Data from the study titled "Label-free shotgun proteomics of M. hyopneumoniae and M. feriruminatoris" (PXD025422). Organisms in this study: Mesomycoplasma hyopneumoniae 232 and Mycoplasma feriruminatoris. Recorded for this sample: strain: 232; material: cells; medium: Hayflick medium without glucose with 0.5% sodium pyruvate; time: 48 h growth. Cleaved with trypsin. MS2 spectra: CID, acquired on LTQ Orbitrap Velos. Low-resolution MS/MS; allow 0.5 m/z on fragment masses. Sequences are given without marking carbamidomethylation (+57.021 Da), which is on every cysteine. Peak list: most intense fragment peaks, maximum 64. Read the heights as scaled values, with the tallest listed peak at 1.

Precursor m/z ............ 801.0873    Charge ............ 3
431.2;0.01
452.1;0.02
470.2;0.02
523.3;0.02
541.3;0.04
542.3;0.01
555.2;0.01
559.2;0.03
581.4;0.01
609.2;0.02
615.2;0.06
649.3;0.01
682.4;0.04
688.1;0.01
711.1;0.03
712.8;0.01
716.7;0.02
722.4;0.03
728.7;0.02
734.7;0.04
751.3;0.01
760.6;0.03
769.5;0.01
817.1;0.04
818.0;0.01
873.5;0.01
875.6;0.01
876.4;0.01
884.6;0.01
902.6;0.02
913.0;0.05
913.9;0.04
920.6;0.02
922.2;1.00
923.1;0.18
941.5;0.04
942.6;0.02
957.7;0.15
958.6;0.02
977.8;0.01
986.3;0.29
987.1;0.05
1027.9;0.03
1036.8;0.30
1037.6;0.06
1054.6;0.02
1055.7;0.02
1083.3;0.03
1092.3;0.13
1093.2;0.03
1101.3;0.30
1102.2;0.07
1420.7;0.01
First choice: SIETGAPILVHTQLGTMAYEAAK
Estimated probability: 99%
Mods: none; Chemical formula: C106H173N27O34S; Theoretical neutral mass: 2400.2359 Da; Precursor mass error: +1.7 ppm; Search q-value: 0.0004; Precursor neutral mass: 2400.240 Da; Order taken from the database: S1-I2, P7-I8, H11-L14, G15-K23
Fragment ions: {"541.3": "b6-H2O", "542.3": "b6-H2O 13C", "559.2": "b6", "615.2": "y17+++", "711.1": "y13++", "734.7": "y21+++", "760.6": "y14++", "817.1": "y15++", "913.0": "y17-H2O++", "922.2": "y17++", "941.5": "y9", "942.6": "y9 13C", "957.7": "y18++", "986.3": "y19++", "1036.8": "y20++", "1092.3": "y21-H2O++ or b21++", "1101.3": "y21++", "1420.7": "y13"}